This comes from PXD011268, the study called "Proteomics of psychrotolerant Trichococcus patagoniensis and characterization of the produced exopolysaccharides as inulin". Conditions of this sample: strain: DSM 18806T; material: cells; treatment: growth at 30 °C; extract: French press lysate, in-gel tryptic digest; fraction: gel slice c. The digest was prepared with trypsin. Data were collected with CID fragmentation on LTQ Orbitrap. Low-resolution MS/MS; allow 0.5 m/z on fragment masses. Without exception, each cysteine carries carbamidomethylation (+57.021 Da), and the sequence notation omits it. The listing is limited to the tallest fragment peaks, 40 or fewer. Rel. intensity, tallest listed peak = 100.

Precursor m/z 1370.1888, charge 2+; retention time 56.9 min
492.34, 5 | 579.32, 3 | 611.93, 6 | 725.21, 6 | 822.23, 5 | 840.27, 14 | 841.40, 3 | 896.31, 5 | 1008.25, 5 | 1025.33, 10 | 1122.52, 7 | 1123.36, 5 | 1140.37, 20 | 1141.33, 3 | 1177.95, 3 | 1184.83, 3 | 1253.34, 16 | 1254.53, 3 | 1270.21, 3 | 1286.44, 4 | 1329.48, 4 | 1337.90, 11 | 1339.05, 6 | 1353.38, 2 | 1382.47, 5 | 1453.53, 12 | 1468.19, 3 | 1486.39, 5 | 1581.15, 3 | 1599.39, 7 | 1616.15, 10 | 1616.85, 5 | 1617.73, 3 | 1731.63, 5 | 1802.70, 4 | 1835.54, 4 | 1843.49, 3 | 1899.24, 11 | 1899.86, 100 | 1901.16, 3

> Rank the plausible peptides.
LSGIQIIDPADYAELDEM[Oxidation]VASFVAR
Confidence: firm, 99%

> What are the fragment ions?
y5: 579.32
y8: 896.31
y9: 1025.33
y10: 1140.37
y11: 1253.34
y12: 1382.47
y13: 1453.53
y15: 1731.63
y16: 1802.70
y17: 1899.86
y21²⁺: 1184.83
y23²⁺: 1270.21
b7: 725.21
b8: 840.27
b12: 1286.44
b8-H2O: 822.23
a13: 1329.48
b8 M+1: 841.40
y10 M+1: 1141.33
y11 M+1: 1254.53

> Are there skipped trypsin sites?
Count: 0.

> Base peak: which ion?
The ion at m/z 1899.86 is y17, corresponding to the last 17 residues (PADYAELDEMVASFVAR), charge 1+.

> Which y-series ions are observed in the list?
y5, y8, y9, y10, y11, y12, y13, y15, y16, y17, y21 and y23.